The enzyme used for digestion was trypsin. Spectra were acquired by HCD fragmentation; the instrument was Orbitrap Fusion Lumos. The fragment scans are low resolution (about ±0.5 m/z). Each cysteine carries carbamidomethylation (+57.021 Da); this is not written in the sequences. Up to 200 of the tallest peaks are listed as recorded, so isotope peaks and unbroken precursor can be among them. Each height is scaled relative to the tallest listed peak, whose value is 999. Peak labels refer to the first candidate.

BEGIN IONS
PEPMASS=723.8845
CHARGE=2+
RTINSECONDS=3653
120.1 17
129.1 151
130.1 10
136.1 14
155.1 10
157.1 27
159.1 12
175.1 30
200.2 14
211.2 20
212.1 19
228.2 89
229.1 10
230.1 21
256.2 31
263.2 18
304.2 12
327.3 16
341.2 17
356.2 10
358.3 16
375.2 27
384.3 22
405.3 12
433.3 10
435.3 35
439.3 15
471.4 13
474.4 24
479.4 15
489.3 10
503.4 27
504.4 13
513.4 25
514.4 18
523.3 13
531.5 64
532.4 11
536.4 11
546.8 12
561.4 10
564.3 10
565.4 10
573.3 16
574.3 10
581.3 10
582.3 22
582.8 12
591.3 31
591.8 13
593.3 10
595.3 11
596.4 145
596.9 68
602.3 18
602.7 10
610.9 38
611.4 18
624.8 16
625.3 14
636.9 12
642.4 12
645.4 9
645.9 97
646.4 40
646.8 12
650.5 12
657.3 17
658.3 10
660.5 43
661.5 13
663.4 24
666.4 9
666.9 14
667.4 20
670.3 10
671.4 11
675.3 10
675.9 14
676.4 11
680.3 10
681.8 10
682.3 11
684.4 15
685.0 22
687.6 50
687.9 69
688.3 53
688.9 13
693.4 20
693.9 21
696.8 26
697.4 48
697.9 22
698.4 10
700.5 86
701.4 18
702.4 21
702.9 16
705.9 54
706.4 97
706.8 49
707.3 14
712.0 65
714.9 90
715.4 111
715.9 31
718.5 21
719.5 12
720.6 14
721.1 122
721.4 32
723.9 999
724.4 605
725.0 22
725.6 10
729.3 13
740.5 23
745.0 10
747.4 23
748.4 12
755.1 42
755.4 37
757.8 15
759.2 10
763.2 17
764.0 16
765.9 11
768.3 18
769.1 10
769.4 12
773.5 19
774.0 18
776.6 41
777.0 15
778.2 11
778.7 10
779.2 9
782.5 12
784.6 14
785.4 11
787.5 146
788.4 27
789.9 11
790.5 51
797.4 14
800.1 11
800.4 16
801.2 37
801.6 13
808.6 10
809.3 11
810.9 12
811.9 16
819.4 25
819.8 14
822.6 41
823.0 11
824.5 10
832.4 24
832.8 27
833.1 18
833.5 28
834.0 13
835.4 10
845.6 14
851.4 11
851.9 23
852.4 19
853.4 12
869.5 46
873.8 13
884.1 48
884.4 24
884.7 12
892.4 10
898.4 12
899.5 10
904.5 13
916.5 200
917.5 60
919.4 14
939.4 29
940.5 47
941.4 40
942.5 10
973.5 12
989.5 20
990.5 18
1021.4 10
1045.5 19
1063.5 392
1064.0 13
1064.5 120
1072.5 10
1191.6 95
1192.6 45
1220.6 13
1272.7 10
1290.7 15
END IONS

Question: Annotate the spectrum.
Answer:
* 175.1 = y1 +R
* 304.2 = y2 +E
* 375.2 = y3 +A
* 474.4 = y4 +V
* 700.5 = y6 +PE
* 787.5 = y7 +S
* 916.5 = y8 +E
* 1063.5 = y9 +F
* 1191.6 = y10 +K
* 596.4 = y10++
* 645.9 = y11++ +V
* 157.1 = b2 +GV
* 256.2 = b3 +V
* 384.3 = b4 +K
* 531.5 = b5 +F
* 660.5 = b6 +E
* 747.4 = b7 +S
* 1072.5 = b10 +PEV
* 358.3 = y3-NH3
* 898.4 = y8-H2O
* 513.4 = b5-H2O
* 642.4 = b6-H2O
* 129.1 = a2
* 228.2 = a3
* 503.4 = a5
* 714.9 = parent-H2O++
* 532.4 = b5 iso1
* 661.5 = b6 iso1
* 701.4 = y6 iso1
* 748.4 = b7 iso1
* 788.4 = y7 iso1
* 917.5 = y8 iso1
* 1192.6 = y10 iso1

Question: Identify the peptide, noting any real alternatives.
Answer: GVVKFESPEVAER
Confidence: 99%